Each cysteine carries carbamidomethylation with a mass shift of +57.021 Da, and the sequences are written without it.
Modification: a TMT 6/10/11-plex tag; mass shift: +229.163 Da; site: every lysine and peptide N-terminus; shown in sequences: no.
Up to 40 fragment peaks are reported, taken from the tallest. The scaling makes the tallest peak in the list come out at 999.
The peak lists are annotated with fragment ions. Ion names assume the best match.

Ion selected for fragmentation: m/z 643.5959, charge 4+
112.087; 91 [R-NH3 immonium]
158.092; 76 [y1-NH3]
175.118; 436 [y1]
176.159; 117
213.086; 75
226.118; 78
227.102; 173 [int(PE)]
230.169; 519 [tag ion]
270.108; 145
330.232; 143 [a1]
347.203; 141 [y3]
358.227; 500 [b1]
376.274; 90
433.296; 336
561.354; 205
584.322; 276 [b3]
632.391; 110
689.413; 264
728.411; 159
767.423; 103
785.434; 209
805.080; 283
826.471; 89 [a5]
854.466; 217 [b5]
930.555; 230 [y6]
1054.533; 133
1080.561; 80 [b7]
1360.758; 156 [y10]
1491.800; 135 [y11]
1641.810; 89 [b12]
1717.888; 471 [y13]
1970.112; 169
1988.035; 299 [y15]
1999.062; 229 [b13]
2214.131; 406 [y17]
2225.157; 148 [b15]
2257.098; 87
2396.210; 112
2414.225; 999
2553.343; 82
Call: QPENRPEMSTLEKPETAR
ID confidence: high
Not ruled out: none in contention
Calculated monoisotopic mass: 2570.3528 Da; Precursor error: +0.6 ppm; Explained intensity: 57%; Bond coverage: 9 of 17; Measured neutral mass: 2570.354 Da; Order taken from the database: P2-E3, N4-R5, P6-E7, S9-E12, P14-E15, T16-A17

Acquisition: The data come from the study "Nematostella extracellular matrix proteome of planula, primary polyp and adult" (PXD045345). Species: Nematostella vectensis. Recorded for this sample: material: decellularized mesoglea (extracellular matrix). Peptides were produced with trypsin as the protease. Measured on Q Exactive.